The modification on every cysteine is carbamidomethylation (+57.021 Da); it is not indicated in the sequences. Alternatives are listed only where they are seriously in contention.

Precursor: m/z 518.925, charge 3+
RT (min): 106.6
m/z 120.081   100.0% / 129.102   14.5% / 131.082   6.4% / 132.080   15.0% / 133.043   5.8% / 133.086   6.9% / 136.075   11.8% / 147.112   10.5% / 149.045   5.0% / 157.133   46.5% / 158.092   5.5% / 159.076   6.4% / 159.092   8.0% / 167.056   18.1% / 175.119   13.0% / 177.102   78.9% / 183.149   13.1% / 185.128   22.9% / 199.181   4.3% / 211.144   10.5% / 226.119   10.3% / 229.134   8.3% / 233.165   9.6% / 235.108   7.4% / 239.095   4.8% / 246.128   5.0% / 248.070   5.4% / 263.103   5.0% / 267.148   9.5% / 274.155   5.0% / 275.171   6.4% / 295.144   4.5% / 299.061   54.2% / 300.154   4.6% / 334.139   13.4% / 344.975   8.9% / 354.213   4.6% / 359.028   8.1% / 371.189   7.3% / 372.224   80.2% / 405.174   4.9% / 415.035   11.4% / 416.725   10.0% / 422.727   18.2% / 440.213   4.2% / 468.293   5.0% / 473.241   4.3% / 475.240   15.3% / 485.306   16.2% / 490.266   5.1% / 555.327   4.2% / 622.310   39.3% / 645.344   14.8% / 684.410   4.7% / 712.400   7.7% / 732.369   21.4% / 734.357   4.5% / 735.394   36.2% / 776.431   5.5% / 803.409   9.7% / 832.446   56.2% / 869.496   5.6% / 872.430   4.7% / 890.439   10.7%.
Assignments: 120.081 F immonium | 129.102 y1-H2O | 133.043 C(cam) immonium | 147.112 y1 | 157.133 a2 | 185.128 b2 | 226.119 int PGA | 275.171 y3 | 300.154 int LAD | 334.139 int ADF | 354.213 y4-H2O | 371.189 b4 | 372.224 y4 | 485.306 y5 | 645.344 y6 | 732.369 y7 | 803.409 y8 | 872.430 y9-H2O | 890.439 y9
Suggested sequence: ALADFFSASCLPGAK (secure, 99%)
Monoisotopic mass: 1553.7548 Da
Bond coverage: 10 of 14
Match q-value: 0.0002
Order not fixed by the main ion series: A1-L2, A3-D4, G13-A14

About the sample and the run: Taxonomy: Tenebrio molitor. Conditions of this sample: material: ovary; time: 1 days post-eclosion. Cleavage enzyme: trypsin. Instrument: Q Exactive HF; fragmentation: HCD.